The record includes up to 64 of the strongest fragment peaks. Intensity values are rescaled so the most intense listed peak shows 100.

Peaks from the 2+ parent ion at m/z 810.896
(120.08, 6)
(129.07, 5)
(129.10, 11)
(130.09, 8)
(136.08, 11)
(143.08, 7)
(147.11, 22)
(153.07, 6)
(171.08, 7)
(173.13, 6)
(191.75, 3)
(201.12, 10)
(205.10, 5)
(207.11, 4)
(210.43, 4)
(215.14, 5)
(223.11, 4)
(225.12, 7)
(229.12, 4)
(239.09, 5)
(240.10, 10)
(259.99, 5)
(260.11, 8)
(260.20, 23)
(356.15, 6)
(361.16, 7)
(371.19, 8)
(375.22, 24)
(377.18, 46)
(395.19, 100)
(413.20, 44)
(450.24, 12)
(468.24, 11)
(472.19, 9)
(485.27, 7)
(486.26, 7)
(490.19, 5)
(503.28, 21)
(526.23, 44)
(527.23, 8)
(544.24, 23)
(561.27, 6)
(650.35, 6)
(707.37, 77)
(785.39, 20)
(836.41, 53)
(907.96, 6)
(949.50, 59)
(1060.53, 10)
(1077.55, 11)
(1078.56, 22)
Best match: [Gln->pyro-Glu]-QLSTMQLEGFQDLK (confidence 99%)
Modifications: cyclisation to pyroglutamate on the N-terminus
Calculated monoisotopic mass: 1619.7865 Da
Intensity explained: 74%
Measured neutral mass: 1619.777 Da
Residues the ladder does not order: Q1-L2, S3-T4
Annotated peaks: 395.19 = b4-H2O, 707.37 = y6, 949.50 = y8, 836.41 = y7, 526.23 = b5-H2O, 413.20 = b4, 375.22 = y3, 544.24 = b5, 260.20 = y2, 147.11 = y1, 503.28 = y4, 785.39 = b7, 1077.55 = y9, 129.10 = y1-H2O, 1060.53 = y9-NH3, 201.12 = int LS, 130.09 = y1-NH3, 260.11 = int MQ, 371.19 = int QLE, 361.16 = int TMQ, 225.12 = b2, 485.27 = y4-H2O, 120.08 = imm. F, 173.13 = int LS-CO, 650.35 = y5, 229.12 = int DL, 207.11 = b2-H2O

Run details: The biological material was derived from Homo sapiens. The technique used to fragment the peptides was HCD.